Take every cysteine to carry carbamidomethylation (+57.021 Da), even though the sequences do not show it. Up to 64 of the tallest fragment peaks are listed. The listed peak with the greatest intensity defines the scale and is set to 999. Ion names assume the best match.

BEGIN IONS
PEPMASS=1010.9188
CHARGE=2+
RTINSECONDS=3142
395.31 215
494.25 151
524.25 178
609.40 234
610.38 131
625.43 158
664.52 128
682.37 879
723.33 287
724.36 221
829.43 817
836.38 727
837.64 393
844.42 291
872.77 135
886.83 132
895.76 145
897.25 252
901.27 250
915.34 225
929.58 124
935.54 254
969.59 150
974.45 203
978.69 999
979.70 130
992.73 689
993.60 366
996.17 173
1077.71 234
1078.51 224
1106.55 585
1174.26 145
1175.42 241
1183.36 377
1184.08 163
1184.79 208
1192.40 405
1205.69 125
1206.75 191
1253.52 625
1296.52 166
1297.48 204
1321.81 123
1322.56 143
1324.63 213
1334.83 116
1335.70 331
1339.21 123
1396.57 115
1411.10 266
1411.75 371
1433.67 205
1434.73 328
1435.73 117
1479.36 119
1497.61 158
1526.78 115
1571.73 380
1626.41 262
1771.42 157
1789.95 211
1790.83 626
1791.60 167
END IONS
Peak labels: 395.31 -> y3 +YGR; 524.25 -> y4 +E; 625.43 -> y5 +T; 682.37 -> y6 +G; 829.43 -> y7 +F; 992.73 -> y8 +Y; 1106.55 -> y9 +N; 1253.52 -> y10 +F; 1324.63 -> y11 +A; 1411.75 -> y12 +S; 1571.73 -> y13 +C; 1789.95 -> y15 +AF; 895.76 -> y15²⁺; 915.34 -> b8; 1192.40 -> b10 +NY; 1396.57 -> b12 +FG; 1497.61 -> b13 +T; 974.45 -> y8-H2O; 897.25 -> b8-H2O; 1175.42 -> b10-NH3; 1322.56 -> b11-NH3; 993.60 -> y8 isotope
Candidate sequences: {"CAAFCSAFNYFGTEYGR": "99%"}
Mods: only the fixed ones | Formula: C90H121N23O27S2 | Mass error: -0.7 ppm | Backbone bonds with an ion: 12 of 16 | Observed mass: 2019.823 Da | Order not fixed by the main ion series: C1-A2, A3-F4, Y15-R17

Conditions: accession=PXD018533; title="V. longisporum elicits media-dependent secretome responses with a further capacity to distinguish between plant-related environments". Biological source: Verticillium longisporum. Sample conditions: strain: Vl43; material: culture supernatant (exoproteome); medium: simulated xylem medium; time: 4 days in test medium after 4 days pre-culture. The digesting enzyme was trypsin. Run on LTQ Orbitrap Velos, fragmented with CID. MS2 resolution: low (0.5 m/z tolerance).